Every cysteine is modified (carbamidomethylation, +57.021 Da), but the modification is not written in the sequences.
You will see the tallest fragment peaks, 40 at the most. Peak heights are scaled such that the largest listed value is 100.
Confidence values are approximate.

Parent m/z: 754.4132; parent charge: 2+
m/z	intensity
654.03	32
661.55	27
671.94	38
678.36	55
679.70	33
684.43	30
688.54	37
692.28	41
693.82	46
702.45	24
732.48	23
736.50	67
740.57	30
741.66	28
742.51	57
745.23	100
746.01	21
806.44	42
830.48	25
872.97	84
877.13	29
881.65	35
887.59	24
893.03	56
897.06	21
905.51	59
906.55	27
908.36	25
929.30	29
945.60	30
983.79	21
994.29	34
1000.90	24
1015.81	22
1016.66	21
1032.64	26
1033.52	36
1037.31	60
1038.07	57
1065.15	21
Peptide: FLTIQVKGPTQEF
P(correct): 0.99
Also possible: nothing close
Formula: C71H110N16O20
Calculated mass: 1506.8082 Da
Mass error: +2.4 ppm
Explained intensity: 26%
Backbone bonds with an ion: 5 of 12
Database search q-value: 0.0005
From protein: Alpha-2-macroglobulin (A2M, Q7SIH1)
Neutral mass: 1506.812 Da
Residues the ladder does not order: F1-I4, P9-F13
Fragment ions: y6 at 678.36; y7 at 806.44; y8 at 905.51; y9 at 1033.52; b6 at 702.45; b7 at 830.48; b8 at 887.59; precursor-H2O^2 at 745.23; y8+i at 906.55

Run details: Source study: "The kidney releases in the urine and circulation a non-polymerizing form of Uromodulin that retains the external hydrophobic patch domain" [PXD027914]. The sample comes from Homo sapiens. Conditions of this sample: method: Orbitrap Fusion Lumos, chymotrypsin digest, CID. The protein sample was treated with chymotrypsin for digestion. The technique used to fragment the peptides was CID. Low-resolution MS/MS; allow 0.5 m/z on fragment masses.